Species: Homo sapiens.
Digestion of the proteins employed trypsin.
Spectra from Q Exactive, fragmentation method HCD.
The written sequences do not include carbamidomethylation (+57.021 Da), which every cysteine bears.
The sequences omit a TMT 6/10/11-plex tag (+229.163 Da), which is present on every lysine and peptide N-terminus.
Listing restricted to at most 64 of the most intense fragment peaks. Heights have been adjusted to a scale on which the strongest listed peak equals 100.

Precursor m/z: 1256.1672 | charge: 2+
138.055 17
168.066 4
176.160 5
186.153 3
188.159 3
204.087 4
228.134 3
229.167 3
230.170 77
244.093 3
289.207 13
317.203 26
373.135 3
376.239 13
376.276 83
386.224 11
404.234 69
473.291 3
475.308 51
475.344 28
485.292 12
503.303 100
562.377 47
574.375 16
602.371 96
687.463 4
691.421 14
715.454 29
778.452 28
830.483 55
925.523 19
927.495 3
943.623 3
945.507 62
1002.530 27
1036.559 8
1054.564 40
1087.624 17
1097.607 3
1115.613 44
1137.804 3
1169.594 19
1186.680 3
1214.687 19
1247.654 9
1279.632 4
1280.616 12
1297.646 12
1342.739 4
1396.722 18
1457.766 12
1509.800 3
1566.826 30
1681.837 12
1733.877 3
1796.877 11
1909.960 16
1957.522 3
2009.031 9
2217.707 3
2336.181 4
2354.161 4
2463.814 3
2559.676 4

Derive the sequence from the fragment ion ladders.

Since the precursor at m/z 1256.1672 has charge 2+, its neutral mass is 2510.320 Da.

y series (read from the C-terminus; start 19.018, water plus a proton):
y1 376.276: +357.258 = K(+229.16)
y2 475.344: +99.068 = V
y3 562.377: +87.033 = S
y4 691.421: +129.044 = E
y5 778.452: +87.031 = S
y6 925.523: +147.071 = F
y7 1054.564: +129.041 = E
y8 1169.594: +115.030 = D
y9 1297.646: +128.052 = Q
y10 1396.722: +99.076 = V
y11 1509.800: +113.078 = L/I
y12 1566.826: +57.026 = G
y13 1681.837: +115.011 = D
y14 1796.877: +115.040 = D
y15 1909.960: +113.083 = L/I
y16 2009.031: +99.071 = V
Gap between the last y ion and the whole peptide (MH+): 502.30 = a gap consistent with C(+57.02) + L/I, after taking off the terminal +229.16

b series, reading in from the N-terminus, initial value a proton (1.007):
b1 317.203: +316.196 = S with the terminal +229.16
b2 404.234: +87.031 = S
b3 503.303: +99.069 = V
b4 602.371: +99.068 = V
b5 715.454: +113.083 = L/I
b6 830.483: +115.029 = D
b7 945.507: +115.024 = D
b8 1002.530: +57.023 = G
b9 1115.613: +113.083 = L/I
b10 1214.687: +99.074 = V
b11 1342.739: +128.052 = Q
b12 1457.766: +115.027 = D
b14 1733.877: +276.111 = a gap consistent with E + F

SSVVLDDGLVQDEFSESVK is the matched peptide, and its calculated mass is 2510.316 Da. The masses do not tell L from I, so that choice is not read from the ladders.

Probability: 99%
Identified fragments:
  228.134 VQ internal
  230.170 cleaved tag
  244.093 QD internal
  289.207 a1
  317.203 b1
  373.135 QDE internal
  376.239 a2
  376.276 y1
  386.224 b2-H2O
  404.234 b2
  475.308 a3
  475.344 y2
  485.292 b3-H2O
  503.303 b3
  562.377 y3
  574.375 a4
  602.371 b4
  687.463 a5
  691.421 y4
  715.454 b5
  778.452 y5
  830.483 b6
  925.523 y6
  927.495 b7-H2O
  945.507 b7
  1002.530 b8
  1036.559 y7-H2O
  1054.564 y7
  1087.624 a9
  1097.607 b9-H2O
  1115.613 b9
  1169.594 y8
  1214.687 b10
  1247.654 precursor-NH3++
  1279.632 y9-H2O
  1280.616 y9-NH3
  1297.646 y9
  1342.739 b11
  1396.722 y10
  1457.766 b12
  1509.800 y11
  1566.826 y12
  1681.837 y13
  1733.877 b14
  1796.877 y14
  1909.960 y15
  2009.031 y16